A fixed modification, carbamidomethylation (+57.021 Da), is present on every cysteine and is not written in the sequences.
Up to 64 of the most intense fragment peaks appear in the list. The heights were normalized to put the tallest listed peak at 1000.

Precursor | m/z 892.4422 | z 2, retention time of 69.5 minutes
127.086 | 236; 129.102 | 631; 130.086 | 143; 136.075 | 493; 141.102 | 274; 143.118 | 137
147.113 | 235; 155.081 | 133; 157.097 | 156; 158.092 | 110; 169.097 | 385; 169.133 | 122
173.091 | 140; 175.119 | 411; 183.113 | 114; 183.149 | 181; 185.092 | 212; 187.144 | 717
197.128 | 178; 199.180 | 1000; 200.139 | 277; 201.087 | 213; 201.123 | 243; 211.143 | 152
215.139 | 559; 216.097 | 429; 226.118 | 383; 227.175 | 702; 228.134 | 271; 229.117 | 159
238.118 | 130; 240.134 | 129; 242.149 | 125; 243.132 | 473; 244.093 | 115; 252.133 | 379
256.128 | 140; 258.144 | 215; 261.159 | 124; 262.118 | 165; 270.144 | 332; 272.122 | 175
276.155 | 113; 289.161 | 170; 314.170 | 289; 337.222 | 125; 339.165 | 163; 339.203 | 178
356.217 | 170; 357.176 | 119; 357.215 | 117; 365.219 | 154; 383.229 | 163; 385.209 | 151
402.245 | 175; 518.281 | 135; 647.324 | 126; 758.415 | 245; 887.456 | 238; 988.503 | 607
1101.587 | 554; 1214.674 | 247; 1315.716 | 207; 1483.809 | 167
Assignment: ILEAAFNTNYEEIEK (high)
Molecular formula: C80H122N18O28 | Calculated mass: 1782.8676 Da | Error: +1.3 ppm | Cleavages seen: 6 of 14 | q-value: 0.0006 | Precursor neutral mass: 1782.870 Da | Stretches of unproven order: A4-Y10, E12-I13
Peak labels:
m/z 129.102: y1-18
m/z 130.086: y1-17
m/z 136.075: immonium Y
m/z 147.113: y1
m/z 199.180: a2
m/z 227.175: b2
m/z 258.144: y2-18
m/z 272.122: int(EAA)
m/z 276.155: y2
m/z 314.170: int(LEA)
m/z 356.217: b3
m/z 385.209: int(LEAA)
m/z 518.281: y4
m/z 647.324: y5

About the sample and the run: enzyme=trypsin. Dissociation method: HCD.